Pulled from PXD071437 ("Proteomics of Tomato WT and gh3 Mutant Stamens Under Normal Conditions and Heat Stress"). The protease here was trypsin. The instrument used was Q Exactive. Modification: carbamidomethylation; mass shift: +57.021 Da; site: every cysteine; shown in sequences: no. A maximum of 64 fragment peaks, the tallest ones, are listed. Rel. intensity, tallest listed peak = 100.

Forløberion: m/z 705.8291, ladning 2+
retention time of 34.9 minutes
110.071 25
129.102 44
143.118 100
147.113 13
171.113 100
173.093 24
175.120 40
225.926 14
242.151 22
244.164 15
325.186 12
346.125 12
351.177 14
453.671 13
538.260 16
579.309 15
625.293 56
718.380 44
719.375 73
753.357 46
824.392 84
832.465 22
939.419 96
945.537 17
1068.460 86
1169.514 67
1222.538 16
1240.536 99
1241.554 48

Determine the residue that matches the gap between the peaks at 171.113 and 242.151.
For a gap of 71.038, the match is alanine (A), with residue mass 71.037.

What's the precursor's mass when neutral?
It is 1409.644 Da, since (m/z − 1.00728) × 2 gives that value.

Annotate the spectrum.
175.120 → y1 +R
538.260 → y4 +YAE
625.293 → y5 +S
753.357 → y6 +Q
824.392 → y7 +A
939.419 → y8 +D
1068.460 → y9 +E
1169.514 → y10 +T
1240.536 → y11 +A
171.113 → b2 +AV
242.151 → b3 +A
1222.538 → y11-H2O
325.186 → b4-H2O
143.118 → a2
173.093 → internal AT
346.125 → internal TED

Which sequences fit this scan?
AVATEDAQSYAER - secure, 99%

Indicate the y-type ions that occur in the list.
y1, y4, y5, y6, y7, y8, y9, y10 and y11.

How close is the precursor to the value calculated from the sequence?
Theoretical m/z = 705.8284, thus error = +1.0 ppm.

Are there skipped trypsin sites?
It has none.